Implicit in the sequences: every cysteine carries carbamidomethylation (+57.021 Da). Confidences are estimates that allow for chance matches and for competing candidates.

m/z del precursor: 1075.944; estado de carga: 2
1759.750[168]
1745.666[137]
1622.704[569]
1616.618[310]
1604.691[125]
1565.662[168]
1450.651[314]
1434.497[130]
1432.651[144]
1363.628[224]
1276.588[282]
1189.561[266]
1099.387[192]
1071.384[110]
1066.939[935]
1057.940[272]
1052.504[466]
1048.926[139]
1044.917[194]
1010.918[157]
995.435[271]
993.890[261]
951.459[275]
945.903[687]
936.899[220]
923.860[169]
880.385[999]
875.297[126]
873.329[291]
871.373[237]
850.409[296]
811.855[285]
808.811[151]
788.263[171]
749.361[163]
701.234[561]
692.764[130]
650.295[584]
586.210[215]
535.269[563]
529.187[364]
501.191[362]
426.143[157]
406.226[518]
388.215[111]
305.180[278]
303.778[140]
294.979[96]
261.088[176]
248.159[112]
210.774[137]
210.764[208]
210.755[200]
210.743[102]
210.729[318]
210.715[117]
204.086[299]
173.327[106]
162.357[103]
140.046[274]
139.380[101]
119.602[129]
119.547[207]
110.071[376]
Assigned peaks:
248.159,y(2)+
305.180,y(3)+
406.226,y(4)+
535.269,y(5)+
650.295,y(6)+
749.361,y(7)+
850.409,y(8)+
951.459,y(9)+
1052.504,y(10)+
1189.561,y(11)+
1276.588,y(12)+
1363.628,y(13)+
1450.651,y(14)+
1622.704,y(16)+
811.855,y(16)++
1759.750,y(17)+
880.385,y(17)++
945.903,y(18)++
261.088,b(2)+
529.187,b(4)+
586.210,b(5)+
701.234,b(6)+
788.263,b(7)+
875.297,b(8)+
1099.387,b(10)+
1616.618,b(15)+
808.811,b(15)++
1745.666,b(16)+
873.329,b(16)++
923.860,b(17)++
388.215,y(4)-H2O+
1432.651,y(14)-H2O+
1604.691,y(16)-H2O+
871.373,y(17)-H2O++
936.899,y(18)-H2O++
692.764,b(13)-H2O++
993.890,b(19)-H2O++
501.191,a(4)+
1071.384,a(10)+
1066.939,precursor-H2O++
110.071,imm. H
Possible peptides:
  MEMHGDSSSHTTTVDETGTK - high, 99%
Modifications: none
Molecular formula: C84H135N25O37S2
Calculated mass: 2149.8892 Da
Backbone bonds with an ion: 17 of 19
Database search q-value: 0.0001
Precursor neutral mass: 2149.873 Da

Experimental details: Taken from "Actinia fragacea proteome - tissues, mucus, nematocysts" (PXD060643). Biological source: Actinia fragacea. Experimental condition: extract: SDT buffer protein extract, trypsin digest. Proteins were subjected to digestion with trypsin. Instrument and fragmentation method: Q Exactive HF, HCD.